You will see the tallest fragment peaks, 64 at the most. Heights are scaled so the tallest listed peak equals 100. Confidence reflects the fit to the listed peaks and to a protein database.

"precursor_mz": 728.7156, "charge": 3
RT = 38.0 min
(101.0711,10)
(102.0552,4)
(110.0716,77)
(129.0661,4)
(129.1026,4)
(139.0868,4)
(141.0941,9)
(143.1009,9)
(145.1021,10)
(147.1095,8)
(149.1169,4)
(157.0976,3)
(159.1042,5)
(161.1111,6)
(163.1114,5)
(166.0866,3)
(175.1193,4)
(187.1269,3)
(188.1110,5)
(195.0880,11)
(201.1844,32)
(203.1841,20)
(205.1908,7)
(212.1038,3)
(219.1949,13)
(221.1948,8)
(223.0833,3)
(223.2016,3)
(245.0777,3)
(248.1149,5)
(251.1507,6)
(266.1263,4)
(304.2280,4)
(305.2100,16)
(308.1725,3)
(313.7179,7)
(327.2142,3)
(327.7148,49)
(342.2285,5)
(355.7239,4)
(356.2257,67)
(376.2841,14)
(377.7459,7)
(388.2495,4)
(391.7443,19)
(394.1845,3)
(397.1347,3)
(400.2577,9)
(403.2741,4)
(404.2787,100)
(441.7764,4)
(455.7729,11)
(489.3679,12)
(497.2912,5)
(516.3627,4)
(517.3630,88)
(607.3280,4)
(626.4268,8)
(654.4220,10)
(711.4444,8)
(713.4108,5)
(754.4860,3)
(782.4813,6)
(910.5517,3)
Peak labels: {"101.0711": "Imm-Q", "102.0552": "Imm-E", "110.0716": "Imm-H", "129.0661": "internal GA", "166.0866": "y1", "195.0880": "internal HG", "245.0777": "internal DE", "251.1507": "internal LH", "266.1263": "internal HGA", "305.2100": "intact tag", "308.1725": "internal LHG", "327.7148": "b3²⁺", "356.2257": "b4²⁺", "376.2841": "a1", "391.7443": "b5²⁺", "394.1845": "internal HGAQ", "404.2787": "b1", "455.7729": "b6²⁺", "489.3679": "a2", "497.2912": "b7-H2O²⁺", "517.3630": "b2", "607.3280": "b9²⁺", "626.4268": "a3", "654.4220": "b3", "711.4444": "b4", "713.4108": "y3", "754.4860": "a5", "782.4813": "b5"}
First choice: [+304.2054]-VLHGAQTSDEEK[+304.2054]DF [99%]
Modified residues: an iTRAQ 8-plex tag on the N-terminus and an iTRAQ 8-plex tag on K12; Molecular formula: C81[13C]14H150N24[15N]2O32; Theoretical neutral mass: 2183.1320 Da; Precursor error: -3.2 ppm; Source protein: SRA stem-loop-interacting RNA-binding protein, mitochondrial (Slirp, D4A4W6); Residues: 143-156; Measured neutral mass: 2183.125 Da

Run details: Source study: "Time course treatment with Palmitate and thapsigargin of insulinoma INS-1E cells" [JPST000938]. This one is from Rattus rattus. Proteins were cut into peptides with trypsin. Mass spectrometer LTQ Orbitrap Velos, fragmentation HCD.